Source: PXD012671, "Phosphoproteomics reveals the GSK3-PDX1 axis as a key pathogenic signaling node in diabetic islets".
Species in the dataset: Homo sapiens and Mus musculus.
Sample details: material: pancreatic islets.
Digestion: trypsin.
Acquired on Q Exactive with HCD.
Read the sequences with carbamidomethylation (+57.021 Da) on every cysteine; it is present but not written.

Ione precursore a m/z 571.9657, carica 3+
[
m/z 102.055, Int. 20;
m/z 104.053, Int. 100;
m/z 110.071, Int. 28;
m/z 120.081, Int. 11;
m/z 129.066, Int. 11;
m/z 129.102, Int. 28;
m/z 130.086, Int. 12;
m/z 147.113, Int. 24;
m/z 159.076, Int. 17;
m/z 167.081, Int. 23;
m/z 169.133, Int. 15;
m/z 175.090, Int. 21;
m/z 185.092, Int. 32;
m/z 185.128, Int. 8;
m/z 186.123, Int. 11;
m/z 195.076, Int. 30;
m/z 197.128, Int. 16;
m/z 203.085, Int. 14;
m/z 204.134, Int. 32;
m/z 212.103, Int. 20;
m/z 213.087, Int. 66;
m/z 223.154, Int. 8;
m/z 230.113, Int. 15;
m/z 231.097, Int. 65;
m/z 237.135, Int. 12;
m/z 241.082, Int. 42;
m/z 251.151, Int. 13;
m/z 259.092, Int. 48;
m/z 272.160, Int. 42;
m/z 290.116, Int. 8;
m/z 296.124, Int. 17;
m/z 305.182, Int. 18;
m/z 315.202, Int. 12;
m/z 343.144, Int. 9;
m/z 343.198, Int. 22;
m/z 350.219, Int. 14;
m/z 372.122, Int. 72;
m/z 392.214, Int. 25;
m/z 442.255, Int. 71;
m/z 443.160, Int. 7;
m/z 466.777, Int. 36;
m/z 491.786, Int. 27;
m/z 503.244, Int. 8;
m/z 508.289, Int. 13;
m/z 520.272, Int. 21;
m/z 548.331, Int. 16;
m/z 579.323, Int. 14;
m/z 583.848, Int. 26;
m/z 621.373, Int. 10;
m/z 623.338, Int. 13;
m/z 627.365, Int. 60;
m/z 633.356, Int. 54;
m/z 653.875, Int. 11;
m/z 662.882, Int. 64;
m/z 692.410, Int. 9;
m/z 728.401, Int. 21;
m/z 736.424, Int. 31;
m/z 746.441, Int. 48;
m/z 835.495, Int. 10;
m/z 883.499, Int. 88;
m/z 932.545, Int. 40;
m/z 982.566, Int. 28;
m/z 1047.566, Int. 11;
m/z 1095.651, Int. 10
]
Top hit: EEMASALVHILQSTGK (0.99)
Molecular formula: C73H124N20O25S | Theoretical neutral mass: 1712.8767 Da | Error: -0.8 ppm | Bonds covered: 14 of 15 | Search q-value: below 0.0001 | Observed mass: 1712.875 Da
Fragment ions: 102.055 = a1 | 104.053 = immonium M | 110.071 = immonium H | 129.102 = y1-18 | 130.086 = y1-17 | 147.113 = y1 | 159.076 = AS internal | 175.090 = MA-28 internal | 185.128 = AL internal | 186.123 = y2-18 | 203.085 = MA internal | 204.134 = y2 | 212.103 = ASA-18 internal | 223.154 = HI-28 internal | 230.113 = ASA internal | 231.097 = a2 | 237.135 = VH internal | 241.082 = b2-18 | 251.151 = HI internal | 259.092 = b2 | 272.160 = SAL internal | 290.116 = MAS internal | 305.182 = y3 | 343.198 = ASAL internal | 350.219 = LVH internal | 372.122 = b3-18 | 392.214 = y4 | 442.255 = y8^2 | 443.160 = b4-18 | 491.786 = y9^2 | 503.244 = y5-17 | 520.272 = y5 | 548.331 = y10^2 | 583.848 = y11^2 | 627.365 = y12^2 | 633.356 = y6 | 653.875 = y13-18^2 | 662.882 = y13^2 | 728.401 = y14^2 | 746.441 = y7 | 883.499 = y8 | 982.566 = y9 | 1095.651 = y10